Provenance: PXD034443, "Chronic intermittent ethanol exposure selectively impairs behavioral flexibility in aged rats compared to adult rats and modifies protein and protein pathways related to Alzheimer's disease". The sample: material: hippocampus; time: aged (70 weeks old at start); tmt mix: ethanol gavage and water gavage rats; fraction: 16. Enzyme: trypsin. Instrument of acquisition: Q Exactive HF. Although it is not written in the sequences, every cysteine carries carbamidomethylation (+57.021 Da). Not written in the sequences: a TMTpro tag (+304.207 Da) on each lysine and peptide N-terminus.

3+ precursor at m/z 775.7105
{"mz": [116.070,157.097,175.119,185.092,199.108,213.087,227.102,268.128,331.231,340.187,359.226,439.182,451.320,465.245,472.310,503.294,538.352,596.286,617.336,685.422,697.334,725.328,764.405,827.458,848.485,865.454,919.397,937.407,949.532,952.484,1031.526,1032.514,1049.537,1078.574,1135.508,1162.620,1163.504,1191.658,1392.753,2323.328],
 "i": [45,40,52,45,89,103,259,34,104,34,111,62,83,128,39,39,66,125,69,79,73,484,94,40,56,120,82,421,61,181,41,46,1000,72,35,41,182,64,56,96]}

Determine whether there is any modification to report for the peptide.
No, none to report.

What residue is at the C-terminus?
It is arginine (R).

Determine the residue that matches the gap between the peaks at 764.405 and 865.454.
A gap of 101.049 fits threonine (T), residue mass 101.048.

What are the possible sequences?
CMEPDPEIPSTFNSLQR
Chance of being right: 99%

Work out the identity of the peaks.
1049.537: y9 | 725.328: b3 | 937.407: b5 | 227.102: internal EP | 1163.504: b7 | 952.484: y8 | 465.245: b1 | 596.286: b2 | 865.454: y7 | 213.087: internal PD | 764.405: y6 | 199.108: internal EP-28 | 919.397: b5-18 | 697.334: a3 | 617.336: y5 | 439.182: internal EPDP | 175.119: y1 | 1032.514: y9-17 | 185.092: internal PS | 1031.526: y9-18 | 1162.620: y10 | 157.097: internal PS-28 | 503.294: y4 | 1135.508: a7 | 340.187: internal PEI

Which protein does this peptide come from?
ADP-ribosylhydrolase ARH3 (Adprs, F7FP45), residues 293 to 309.

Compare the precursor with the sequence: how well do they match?
The calculated m/z equals 775.7107; accordingly, the error equals -0.2 ppm.

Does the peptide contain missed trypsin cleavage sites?
Zero missed sites.

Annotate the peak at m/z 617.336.
The ion at m/z 617.336 is y5, corresponding to the last 5 residues (NSLQR), charge 1+.